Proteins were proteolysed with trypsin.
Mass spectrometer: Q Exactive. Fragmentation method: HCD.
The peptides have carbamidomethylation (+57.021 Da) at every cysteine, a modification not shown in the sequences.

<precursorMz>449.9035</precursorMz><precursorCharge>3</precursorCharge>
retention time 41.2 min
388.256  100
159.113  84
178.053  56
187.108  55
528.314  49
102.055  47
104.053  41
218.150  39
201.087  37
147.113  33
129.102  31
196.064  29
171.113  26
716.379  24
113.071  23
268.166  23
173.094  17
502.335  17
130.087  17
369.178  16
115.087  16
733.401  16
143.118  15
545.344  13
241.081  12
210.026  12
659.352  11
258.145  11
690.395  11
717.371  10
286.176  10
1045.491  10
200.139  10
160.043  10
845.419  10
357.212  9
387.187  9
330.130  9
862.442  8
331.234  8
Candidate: VSVAEEGMR(cit)GLAK, probable, 90%
Mods: citrullination on R9
Chemical formula: C56H98N16O20S
Calculated mass: 1346.6864 Da
Precursor mass error: +1.7 ppm
Bonds covered: 10 of 12
Residues whose order the peaks leave open: V1-S2, G7-M8
Fragment ions: imm(E) at 102.055; imm(M) at 104.053; y1-H2O+ at 129.102; y1-NH3+ at 130.087; int(VA-CO) at 143.118; y1+ at 147.113; a2+ at 159.113; int(VA) at 171.113; b2+ at 187.108; y2-H2O+ at 200.139; int(AE) at 201.087; y2+ at 218.150; int(SVA) at 258.145; b3-H2O+ at 268.166; b3+ at 286.176; int(AEE) at 330.130; y3+ at 331.234; b4+ at 357.212; int(SVAE) at 387.187; y4+ at 388.256; y5-NH3+ at 528.314; y5+ at 545.344; y6-NH3+ at 659.352; y7-NH3+ at 716.379; y7+ at 733.401; y8-NH3+ at 845.419; y8+ at 862.442; y10-NH3+ at 1045.491